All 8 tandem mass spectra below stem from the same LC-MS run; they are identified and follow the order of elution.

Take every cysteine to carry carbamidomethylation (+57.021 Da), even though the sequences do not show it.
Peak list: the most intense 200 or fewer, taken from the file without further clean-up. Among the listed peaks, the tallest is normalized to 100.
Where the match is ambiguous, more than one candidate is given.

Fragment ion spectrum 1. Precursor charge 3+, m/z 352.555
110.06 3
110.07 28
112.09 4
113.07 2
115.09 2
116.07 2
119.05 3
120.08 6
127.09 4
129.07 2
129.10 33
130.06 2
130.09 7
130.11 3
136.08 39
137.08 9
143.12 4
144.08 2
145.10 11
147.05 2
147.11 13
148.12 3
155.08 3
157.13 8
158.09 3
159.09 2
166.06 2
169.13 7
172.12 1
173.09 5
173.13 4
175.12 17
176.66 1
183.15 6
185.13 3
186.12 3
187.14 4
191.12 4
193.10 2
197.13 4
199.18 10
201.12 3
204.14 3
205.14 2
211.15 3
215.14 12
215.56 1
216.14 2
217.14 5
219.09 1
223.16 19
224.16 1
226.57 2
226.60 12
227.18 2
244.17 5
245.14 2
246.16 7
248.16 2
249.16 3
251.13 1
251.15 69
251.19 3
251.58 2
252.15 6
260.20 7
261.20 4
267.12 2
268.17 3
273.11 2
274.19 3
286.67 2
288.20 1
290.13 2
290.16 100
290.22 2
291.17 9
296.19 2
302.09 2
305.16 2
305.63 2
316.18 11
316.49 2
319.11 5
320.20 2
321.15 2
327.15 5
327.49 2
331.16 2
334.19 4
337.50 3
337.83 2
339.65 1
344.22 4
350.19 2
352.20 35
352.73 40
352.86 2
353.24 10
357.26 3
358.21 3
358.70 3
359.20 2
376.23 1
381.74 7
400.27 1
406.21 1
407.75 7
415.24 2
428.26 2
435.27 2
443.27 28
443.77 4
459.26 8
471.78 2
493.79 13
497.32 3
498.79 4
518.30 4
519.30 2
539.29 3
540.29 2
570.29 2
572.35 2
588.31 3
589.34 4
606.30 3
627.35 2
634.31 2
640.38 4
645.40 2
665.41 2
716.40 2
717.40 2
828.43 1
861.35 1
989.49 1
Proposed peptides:
#1 ILLKEPNTK, probability 90%
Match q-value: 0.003; Measured neutral mass: 1054.643 Da
What each peak is: 147.11 y_1, 248.16 y_2, 459.26 y_4, 588.31 y_5, 716.40 y_6, 358.70 y_6^2, 415.24 y_7^2, 471.78 y_8^2, 227.18 b_2, 129.10 y_1-H2O, 130.09 y_1-NH3, 116.07 y_2-NH3^2, 173.09 y_3-NH3^2, 570.29 y_5-H2O, 350.19 y_6-NH3^2, 199.18 a_2, 130.11 y_1-H2O M+1, 148.12 y_1 M+1, 359.20 y_6^2 M+1

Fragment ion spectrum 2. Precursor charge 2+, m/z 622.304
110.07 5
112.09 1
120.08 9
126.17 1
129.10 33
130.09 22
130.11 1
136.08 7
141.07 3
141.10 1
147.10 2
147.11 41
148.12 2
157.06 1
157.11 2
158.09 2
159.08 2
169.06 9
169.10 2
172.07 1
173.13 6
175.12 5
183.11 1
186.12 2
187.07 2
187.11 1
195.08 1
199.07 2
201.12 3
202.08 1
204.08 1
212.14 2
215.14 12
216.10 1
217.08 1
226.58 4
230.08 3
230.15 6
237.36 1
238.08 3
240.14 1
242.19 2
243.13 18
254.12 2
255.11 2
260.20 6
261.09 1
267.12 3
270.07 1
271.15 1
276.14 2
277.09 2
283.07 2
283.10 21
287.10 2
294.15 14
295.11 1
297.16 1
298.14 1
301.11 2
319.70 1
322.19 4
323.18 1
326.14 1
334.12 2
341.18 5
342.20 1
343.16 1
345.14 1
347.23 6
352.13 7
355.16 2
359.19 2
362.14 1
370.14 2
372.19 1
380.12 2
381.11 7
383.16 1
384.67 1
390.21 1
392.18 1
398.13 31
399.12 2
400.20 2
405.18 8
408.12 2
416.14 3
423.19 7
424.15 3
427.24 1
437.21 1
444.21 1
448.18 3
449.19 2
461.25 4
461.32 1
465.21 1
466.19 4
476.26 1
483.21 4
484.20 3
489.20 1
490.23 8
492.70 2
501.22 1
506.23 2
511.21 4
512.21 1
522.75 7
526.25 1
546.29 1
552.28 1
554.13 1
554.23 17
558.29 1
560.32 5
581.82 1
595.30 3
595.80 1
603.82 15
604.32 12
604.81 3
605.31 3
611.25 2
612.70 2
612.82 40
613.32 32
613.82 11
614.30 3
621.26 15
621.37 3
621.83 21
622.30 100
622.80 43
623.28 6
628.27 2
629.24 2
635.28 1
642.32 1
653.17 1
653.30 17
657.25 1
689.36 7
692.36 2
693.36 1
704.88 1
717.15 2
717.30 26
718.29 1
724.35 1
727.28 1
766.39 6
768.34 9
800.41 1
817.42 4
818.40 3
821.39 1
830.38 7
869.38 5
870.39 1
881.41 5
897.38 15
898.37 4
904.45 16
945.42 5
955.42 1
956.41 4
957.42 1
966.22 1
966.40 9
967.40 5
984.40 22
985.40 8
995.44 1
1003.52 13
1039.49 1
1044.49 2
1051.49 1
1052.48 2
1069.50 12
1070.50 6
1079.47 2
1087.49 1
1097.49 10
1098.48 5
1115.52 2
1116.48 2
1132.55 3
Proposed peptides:
#1 RYGEDFESIK, probability 99%
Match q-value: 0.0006; Measured neutral mass: 1242.593 Da
What each peak is: 147.11 y_1, 260.20 y_2, 347.23 y_3, 1087.49 y_9, 768.34 b_6, 384.67 b_6^2, 897.38 b_7, 449.19 b_7^2, 984.40 b_8, 1097.49 b_9, 129.10 y_1-H2O, 130.09 y_1-NH3, 242.19 y_2-H2O, 1069.50 y_9-H2O, 966.40 b_8-H2O, 1079.47 b_9-H2O, 869.38 a_7, 956.41 a_8, 622.30 precursor^2, 112.09 R-NH3 immonium, 120.08 F immonium, 136.08 Y immonium, 130.11 y_1-H2O M+1, 148.12 y_1 M+1, 622.80 precursor^2 M+1, 870.39 a_7 M+1, 967.40 b_8-H2O M+1, 985.40 b_8 M+1, 1070.50 y_9-H2O M+1

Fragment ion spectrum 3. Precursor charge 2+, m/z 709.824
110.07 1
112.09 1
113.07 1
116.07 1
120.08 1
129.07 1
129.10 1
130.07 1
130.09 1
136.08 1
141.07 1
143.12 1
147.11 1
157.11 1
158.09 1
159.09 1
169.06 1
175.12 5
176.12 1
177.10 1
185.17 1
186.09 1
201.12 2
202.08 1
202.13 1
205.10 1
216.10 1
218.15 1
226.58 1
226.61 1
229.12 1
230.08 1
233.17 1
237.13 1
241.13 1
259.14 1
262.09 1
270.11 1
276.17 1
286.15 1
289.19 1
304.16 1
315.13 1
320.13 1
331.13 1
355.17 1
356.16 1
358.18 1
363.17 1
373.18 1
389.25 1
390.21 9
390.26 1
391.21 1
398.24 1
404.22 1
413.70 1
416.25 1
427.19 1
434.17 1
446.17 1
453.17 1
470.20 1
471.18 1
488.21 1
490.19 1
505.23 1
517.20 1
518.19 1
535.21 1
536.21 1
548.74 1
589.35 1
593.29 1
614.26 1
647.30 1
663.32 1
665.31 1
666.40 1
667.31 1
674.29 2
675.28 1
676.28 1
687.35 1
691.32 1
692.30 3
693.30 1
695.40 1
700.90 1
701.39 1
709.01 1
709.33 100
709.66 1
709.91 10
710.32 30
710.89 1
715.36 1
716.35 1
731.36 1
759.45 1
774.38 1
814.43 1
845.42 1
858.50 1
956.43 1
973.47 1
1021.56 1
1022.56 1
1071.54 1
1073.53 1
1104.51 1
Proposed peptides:
#1 GQEMQASPWDAAK, probability 99%
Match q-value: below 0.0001; Measured neutral mass: 1417.633 Da
What each peak is: 147.11 y_1, 218.15 y_2, 289.19 y_3, 404.22 y_4, 687.35 y_6, 774.38 y_7, 845.42 y_8, 973.47 y_9, 1104.51 y_10, 186.09 b_2, 315.13 b_3, 446.17 b_4, 129.10 y_1-H2O, 130.09 y_1-NH3, 201.12 y_2-NH3, 956.43 y_9-NH3, 169.06 b_2-NH3, 158.09 a_2, 159.09 W immonium, 202.13 y_2-NH3 M+1

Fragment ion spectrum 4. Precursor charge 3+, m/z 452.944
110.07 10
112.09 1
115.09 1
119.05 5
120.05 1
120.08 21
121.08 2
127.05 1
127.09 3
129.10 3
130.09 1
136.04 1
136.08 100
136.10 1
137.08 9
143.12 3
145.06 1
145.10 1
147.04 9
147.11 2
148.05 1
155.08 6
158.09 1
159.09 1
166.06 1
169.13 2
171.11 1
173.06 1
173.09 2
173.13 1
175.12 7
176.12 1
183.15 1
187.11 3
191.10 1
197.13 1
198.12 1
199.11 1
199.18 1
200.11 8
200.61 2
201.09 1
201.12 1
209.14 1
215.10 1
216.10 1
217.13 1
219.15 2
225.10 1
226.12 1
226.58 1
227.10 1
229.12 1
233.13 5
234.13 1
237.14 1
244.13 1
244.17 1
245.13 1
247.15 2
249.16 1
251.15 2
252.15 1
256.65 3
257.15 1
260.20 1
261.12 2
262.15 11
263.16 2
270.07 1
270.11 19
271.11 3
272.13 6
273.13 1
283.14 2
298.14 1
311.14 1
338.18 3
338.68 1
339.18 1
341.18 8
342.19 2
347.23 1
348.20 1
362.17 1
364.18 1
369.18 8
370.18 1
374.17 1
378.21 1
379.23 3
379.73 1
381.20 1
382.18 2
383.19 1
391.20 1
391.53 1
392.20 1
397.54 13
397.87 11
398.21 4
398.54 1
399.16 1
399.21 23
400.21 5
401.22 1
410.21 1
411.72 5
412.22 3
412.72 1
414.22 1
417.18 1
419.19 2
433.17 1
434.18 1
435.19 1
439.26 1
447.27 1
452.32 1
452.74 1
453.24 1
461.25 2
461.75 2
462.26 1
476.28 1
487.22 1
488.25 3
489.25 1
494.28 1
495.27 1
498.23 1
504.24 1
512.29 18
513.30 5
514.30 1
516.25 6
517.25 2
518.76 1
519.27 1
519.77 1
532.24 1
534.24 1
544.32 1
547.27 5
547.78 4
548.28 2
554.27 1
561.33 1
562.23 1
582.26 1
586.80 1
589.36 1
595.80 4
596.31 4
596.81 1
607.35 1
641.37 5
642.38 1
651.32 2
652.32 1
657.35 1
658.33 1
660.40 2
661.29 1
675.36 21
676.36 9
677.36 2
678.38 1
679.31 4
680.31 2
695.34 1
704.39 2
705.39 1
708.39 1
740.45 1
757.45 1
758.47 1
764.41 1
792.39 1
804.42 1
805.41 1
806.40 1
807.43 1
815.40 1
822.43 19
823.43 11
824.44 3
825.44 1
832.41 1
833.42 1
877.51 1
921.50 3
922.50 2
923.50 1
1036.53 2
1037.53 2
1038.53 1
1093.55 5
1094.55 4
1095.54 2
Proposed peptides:
#1 GLVPLHVPLQQR, probability 90%
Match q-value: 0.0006; Measured neutral mass: 1355.810 Da
What each peak is: 175.12 y_1, 544.32 y_4, 641.37 y_5, 740.45 y_6, 877.51 y_7, 439.26 y_7^2, 171.11 b_2, 158.09 y_1-NH3, 414.22 y_3-NH3, 143.12 a_2, 447.27 precursor-NH3^3, 110.07 H immonium, 112.09 R-NH3 immonium, 176.12 y_1 M+1, 642.38 y_5 M+1

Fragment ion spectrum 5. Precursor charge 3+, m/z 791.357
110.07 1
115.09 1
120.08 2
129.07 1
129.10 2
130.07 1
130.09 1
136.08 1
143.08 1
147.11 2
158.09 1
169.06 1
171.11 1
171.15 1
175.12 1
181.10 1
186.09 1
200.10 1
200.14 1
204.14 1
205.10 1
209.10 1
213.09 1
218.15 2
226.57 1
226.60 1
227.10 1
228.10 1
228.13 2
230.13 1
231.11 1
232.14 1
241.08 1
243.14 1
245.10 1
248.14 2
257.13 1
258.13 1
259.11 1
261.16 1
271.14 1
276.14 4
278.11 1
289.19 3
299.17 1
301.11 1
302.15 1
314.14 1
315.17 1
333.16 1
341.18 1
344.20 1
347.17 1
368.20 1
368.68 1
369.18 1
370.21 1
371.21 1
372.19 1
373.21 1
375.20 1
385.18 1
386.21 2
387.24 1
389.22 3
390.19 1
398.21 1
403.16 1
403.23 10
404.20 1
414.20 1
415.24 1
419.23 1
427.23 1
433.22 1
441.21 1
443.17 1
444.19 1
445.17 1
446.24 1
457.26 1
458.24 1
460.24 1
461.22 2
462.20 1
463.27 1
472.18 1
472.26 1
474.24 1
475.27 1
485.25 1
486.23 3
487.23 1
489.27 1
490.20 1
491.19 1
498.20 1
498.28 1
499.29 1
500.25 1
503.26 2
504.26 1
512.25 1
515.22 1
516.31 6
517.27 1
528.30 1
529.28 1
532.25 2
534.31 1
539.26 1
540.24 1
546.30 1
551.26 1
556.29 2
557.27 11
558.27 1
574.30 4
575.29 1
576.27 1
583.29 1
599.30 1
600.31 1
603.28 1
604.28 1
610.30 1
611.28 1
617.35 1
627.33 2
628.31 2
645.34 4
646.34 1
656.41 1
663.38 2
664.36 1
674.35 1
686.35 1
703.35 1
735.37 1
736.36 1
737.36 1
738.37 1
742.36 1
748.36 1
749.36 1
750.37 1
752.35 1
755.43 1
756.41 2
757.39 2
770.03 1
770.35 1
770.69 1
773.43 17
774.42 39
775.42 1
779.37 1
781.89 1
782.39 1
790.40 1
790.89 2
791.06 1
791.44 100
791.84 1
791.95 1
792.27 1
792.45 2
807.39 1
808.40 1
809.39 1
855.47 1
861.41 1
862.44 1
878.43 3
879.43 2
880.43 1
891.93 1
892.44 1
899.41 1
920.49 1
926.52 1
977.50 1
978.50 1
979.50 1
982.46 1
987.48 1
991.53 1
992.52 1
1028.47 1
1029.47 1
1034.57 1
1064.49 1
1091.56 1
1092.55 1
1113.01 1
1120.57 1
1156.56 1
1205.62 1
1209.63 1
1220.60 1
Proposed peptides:
#1 M[Oxidation]PTEDPTDEALKEFYESPEK, probability 90%
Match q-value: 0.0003; Measured neutral mass: 2371.049 Da
What each peak is: 147.11 y_1, 373.21 y_3, 460.24 y_4, 752.35 y_6, 899.41 y_7, 1028.47 y_8, 1156.56 y_9, 735.37 y_12^2, 891.93 y_15^2, 1064.49 y_18^2, 1113.01 y_19^2, 245.10 b_2, 129.10 y_1-H2O, 130.09 y_1-NH3, 441.21 y_7-H2O^2, 181.10 b_2-CH4SO, 770.03 precursor-CH4SO^3, 120.08 F immonium, 136.08 Y immonium, 892.44 y_15^2 M+1, 1029.47 y_8 M+1

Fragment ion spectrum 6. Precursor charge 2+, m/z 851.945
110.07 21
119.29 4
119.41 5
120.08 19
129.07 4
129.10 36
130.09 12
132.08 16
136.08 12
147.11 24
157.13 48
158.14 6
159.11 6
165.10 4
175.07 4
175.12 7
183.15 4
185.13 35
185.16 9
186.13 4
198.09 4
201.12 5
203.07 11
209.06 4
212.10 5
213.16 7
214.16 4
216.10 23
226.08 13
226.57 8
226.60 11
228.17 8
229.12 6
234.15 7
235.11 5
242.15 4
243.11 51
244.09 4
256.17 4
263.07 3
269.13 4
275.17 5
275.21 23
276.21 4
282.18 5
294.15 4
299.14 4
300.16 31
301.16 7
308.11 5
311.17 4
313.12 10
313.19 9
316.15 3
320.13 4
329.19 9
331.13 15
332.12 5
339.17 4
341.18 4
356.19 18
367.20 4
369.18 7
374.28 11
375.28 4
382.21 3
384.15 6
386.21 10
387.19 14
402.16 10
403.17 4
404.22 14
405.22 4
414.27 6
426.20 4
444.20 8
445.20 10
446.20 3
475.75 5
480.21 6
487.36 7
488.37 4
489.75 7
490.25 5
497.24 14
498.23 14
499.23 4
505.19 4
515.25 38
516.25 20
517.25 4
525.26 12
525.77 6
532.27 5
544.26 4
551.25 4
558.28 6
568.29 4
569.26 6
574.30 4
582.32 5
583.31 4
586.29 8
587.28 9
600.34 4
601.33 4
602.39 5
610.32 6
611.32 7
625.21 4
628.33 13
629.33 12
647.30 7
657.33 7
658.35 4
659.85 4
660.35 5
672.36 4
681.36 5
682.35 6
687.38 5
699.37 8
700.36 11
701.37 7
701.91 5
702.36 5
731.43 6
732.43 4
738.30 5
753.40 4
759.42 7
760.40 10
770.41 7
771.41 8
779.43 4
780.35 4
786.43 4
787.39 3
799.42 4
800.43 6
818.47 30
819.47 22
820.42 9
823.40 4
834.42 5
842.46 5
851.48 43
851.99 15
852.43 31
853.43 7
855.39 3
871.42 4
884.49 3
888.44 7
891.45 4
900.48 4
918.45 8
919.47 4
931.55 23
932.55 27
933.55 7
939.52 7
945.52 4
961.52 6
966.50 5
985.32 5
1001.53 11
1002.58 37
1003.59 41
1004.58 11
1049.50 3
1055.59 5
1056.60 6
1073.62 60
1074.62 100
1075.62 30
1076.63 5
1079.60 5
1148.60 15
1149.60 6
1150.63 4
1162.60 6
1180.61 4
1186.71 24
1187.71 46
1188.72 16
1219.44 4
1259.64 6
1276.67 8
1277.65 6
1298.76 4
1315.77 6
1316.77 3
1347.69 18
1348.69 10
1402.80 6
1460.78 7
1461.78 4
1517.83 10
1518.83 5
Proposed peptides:
#1 NQIAQFLQLDQEQK, probability 99%
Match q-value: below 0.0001; Measured neutral mass: 1701.875 Da
What each peak is: 147.11 y_1, 275.17 y_2, 404.22 y_3, 532.27 y_4, 647.30 y_5, 760.40 y_6, 888.44 y_7, 1001.53 y_8, 1148.60 y_9, 1276.67 y_10, 1347.69 y_11, 1460.78 y_12, 243.11 b_2, 356.19 b_3, 702.36 b_6, 1056.60 b_9, 129.10 y_1-H2O, 130.09 y_1-NH3, 386.21 y_3-H2O, 387.19 y_3-NH3, 515.25 y_4-NH3, 871.42 y_7-NH3, 1259.64 y_10-NH3, 226.08 b_2-NH3, 339.17 b_3-NH3, 313.19 internal-QIA, 120.08 F immonium, 405.22 y_3 M+1, 516.25 y_4-NH3 M+1, 517.25 y_4-NH3 M+2, 1149.60 y_9 M+1, 1348.69 y_11 M+1, 1461.78 y_12 M+1

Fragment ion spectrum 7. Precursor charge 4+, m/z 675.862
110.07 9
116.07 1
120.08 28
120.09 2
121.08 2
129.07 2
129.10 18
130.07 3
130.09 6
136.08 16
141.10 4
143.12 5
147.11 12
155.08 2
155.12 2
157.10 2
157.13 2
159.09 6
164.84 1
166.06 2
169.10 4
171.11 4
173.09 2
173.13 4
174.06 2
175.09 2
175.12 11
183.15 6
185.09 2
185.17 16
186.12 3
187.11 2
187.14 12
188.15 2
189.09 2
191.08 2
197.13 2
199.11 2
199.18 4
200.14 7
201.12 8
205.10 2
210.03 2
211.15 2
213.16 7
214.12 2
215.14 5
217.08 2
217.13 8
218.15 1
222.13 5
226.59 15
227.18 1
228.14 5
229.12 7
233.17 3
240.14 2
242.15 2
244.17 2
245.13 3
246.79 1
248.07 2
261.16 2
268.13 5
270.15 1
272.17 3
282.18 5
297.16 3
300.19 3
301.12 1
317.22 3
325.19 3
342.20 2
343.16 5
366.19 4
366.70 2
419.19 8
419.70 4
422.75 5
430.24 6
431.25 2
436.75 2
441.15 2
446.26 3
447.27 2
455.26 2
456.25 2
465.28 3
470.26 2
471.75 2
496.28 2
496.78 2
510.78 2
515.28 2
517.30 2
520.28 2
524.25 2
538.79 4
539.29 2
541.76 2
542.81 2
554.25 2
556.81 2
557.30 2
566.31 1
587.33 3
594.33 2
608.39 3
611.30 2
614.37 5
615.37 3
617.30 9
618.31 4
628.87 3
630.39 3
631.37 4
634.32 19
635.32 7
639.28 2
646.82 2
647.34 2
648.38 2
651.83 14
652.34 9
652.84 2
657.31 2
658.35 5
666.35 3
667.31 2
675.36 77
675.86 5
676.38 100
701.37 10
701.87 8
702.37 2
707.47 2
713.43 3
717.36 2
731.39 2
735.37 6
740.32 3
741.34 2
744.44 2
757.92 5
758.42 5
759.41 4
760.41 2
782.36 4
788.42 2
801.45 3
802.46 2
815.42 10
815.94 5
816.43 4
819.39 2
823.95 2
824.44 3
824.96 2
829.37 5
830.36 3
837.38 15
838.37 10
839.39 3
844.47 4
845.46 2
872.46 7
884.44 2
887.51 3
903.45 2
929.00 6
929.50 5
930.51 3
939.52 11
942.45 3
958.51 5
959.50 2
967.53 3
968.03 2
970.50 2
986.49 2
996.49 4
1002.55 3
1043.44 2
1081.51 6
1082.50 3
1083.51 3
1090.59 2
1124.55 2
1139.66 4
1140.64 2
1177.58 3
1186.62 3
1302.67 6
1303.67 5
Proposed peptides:
#1 KYLDNPLNIDLVGDQDEKLAEGIK, probability 99%
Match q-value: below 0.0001; Measured neutral mass: 2699.419 Da
What each peak is: 147.11 y_1, 317.22 y_3, 446.26 y_4, 517.30 y_5, 630.39 y_6, 887.51 y_8, 1002.55 y_9, 1302.67 y_12, 651.83 y_12^2, 701.37 y_13^2, 757.92 y_14^2, 815.42 y_15^2, 929.00 y_17^2, 520.28 b_4, 634.32 b_5, 731.39 b_6, 366.19 b_6^2, 844.47 b_7, 958.51 b_8, 1186.62 b_10, 129.10 y_1-H2O, 130.09 y_1-NH3, 300.19 y_3-NH3, 556.81 y_10-H2O^2, 557.30 y_10-NH3^2, 617.30 b_5-NH3, 930.51 a_8, 675.86 precursor^4, 301.12 internal-GDQ, 325.19 internal-NPL, 342.20 internal-IDL, 343.16 internal-LDN, 456.25 internal-LNID, 136.08 Y immonium, 366.70 b_6^2 M+1, 635.32 b_5 M+1, 652.34 y_12^2 M+1, 652.84 y_12^2 M+2, 701.87 y_13^2 M+1, 702.37 y_13^2 M+2, 758.42 y_14^2 M+1, 929.50 y_17^2 M+1, 959.50 b_8 M+1, 1303.67 y_12 M+1

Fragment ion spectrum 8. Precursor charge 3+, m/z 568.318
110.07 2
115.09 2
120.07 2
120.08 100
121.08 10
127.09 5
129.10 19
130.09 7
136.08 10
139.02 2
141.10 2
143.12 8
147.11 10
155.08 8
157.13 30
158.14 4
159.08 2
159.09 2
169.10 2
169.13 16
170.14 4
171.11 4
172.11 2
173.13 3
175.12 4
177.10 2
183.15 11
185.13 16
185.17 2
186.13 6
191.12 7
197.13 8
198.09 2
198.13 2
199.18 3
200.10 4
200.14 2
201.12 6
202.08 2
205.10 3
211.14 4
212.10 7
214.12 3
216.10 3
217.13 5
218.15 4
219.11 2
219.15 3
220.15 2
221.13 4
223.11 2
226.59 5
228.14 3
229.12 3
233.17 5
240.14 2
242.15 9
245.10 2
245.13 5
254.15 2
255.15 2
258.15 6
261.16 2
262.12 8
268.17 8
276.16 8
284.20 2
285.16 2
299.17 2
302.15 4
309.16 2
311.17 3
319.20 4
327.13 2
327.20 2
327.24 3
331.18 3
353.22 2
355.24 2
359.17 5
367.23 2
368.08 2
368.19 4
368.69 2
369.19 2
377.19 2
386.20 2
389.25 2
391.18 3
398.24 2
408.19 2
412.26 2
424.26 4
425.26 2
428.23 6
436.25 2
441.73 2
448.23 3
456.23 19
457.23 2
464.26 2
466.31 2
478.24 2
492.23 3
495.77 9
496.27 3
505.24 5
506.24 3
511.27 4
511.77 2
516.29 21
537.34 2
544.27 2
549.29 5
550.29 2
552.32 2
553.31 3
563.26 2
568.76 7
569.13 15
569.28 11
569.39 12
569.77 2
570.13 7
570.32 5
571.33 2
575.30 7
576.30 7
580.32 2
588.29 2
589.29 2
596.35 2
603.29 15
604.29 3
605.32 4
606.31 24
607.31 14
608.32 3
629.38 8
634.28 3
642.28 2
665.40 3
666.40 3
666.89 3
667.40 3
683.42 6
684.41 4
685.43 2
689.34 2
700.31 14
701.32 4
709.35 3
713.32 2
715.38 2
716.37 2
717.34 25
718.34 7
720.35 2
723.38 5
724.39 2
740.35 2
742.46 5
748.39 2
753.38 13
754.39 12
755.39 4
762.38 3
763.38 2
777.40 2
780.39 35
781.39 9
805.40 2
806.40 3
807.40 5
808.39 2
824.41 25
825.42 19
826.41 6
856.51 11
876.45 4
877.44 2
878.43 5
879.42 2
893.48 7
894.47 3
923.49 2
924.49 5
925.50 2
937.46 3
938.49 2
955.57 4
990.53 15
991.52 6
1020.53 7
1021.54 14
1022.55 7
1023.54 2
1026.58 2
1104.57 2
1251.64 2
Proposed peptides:
#1 ALGLQSLPVAFGTETAK, probability 99%
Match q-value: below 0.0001; Measured neutral mass: 1701.932 Da
What each peak is: 147.11 y_1, 218.15 y_2, 319.20 y_3, 448.23 y_4, 549.29 y_5, 606.31 y_6, 753.38 y_7, 377.19 y_7^2, 824.41 y_8, 923.49 y_9, 1020.53 y_10, 185.13 b_2, 242.15 b_3, 355.24 b_4, 570.32 b_6, 683.42 b_7, 129.10 y_1-H2O, 130.09 y_1-NH3, 200.14 y_2-H2O, 201.12 y_2-NH3, 588.29 y_6-H2O, 368.19 y_7-H2O^2, 806.40 y_8-H2O, 807.40 y_8-NH3, 552.32 b_6-H2O, 553.31 b_6-NH3, 665.40 b_7-H2O, 157.13 a_2, 327.24 a_4, 268.17 internal-PVA, 284.20 internal-LGL, 299.17 internal-GLQ, 386.20 internal-GLQS, 412.26 internal-LGLQ, 120.08 F immonium, 121.08 F immonium M+1, 158.14 a_2 M+1, 368.69 y_7-H2O^2 M+1, 550.29 y_5 M+1, 607.31 y_6 M+1, 684.41 b_7 M+1, 754.39 y_7 M+1, 755.39 y_7 M+2, 825.42 y_8 M+1

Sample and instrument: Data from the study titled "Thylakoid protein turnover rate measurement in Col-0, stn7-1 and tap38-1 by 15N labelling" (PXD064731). This one is from Arabidopsis thaliana. Conditions of this sample: strain: Col-0; genotype: wild type; treatment: 15N metabolic labelling. Digestion enzyme: trypsin. Instrument: Orbitrap Exploris 240, HCD.